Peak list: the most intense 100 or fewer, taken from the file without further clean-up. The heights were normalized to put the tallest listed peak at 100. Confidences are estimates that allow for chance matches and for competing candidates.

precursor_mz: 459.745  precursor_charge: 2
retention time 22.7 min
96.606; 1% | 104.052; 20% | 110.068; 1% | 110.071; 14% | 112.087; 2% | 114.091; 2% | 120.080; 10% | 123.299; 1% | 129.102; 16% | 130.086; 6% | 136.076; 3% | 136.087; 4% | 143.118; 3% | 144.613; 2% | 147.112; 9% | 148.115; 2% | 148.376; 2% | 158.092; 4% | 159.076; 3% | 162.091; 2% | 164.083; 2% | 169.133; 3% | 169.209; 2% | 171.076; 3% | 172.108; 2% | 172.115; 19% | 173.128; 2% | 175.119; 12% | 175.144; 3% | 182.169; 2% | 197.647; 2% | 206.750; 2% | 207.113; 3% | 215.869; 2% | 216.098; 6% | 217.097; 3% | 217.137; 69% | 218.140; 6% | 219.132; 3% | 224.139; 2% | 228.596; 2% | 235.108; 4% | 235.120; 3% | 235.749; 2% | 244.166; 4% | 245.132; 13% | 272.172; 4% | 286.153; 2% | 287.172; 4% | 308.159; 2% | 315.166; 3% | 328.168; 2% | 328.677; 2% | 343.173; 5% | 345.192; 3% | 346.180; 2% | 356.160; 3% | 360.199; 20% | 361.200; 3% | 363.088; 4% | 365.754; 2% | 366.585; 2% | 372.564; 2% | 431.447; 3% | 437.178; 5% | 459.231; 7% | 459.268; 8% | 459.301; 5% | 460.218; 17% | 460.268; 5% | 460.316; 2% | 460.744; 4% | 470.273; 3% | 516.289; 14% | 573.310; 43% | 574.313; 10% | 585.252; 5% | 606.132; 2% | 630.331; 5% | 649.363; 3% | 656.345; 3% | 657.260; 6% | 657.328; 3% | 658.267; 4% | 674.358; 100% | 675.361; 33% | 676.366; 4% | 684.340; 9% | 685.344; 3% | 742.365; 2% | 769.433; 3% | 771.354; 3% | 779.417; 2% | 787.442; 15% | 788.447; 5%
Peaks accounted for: immonium M = 104.052 | immonium R-NH3 = 112.087 | y1-NH3 = 158.092 | internal-TG = 159.076 | y1 = 175.119 | internal-TGG = 216.098 | a2 = 217.137 | a2 13C = 218.140 | b2 = 245.132 | y3-NH3 = 286.153 | internal-TGGV = 315.166 | b3-H2O = 328.168 | y8-H2O 2+ = 328.677 | y4-NH3 = 343.173 | b3 = 346.180 | y4 = 360.199 | y4 13C = 361.200 | y6 = 516.289 | y7 = 573.310 | y7 13C = 574.313 | y8-H2O = 656.345 | y8-NH3 = 657.328 | y8 = 674.358 | y8 13C = 675.361 | y8 13C2 = 676.366 | y9-H2O = 769.433 | y9 = 787.442 | y9 13C = 788.447
First choice: MLTGGVGAGR
Conf.: 0.99
Modifications: none; Elemental formula: C37H67N13O12S; Intensity explained: 59%; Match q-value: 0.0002; Order not shown by the fragments: G5-V6, G7-G9

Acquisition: Origin (species): Flavobacterium johnsoniae UW101. Sample details: strain: UW101; extract: SDS-PAGE gel bands, trypsin digest. Peptides were generated by digestion with trypsin. The mass spectrometer used for acquisition was Orbitrap Fusion Lumos.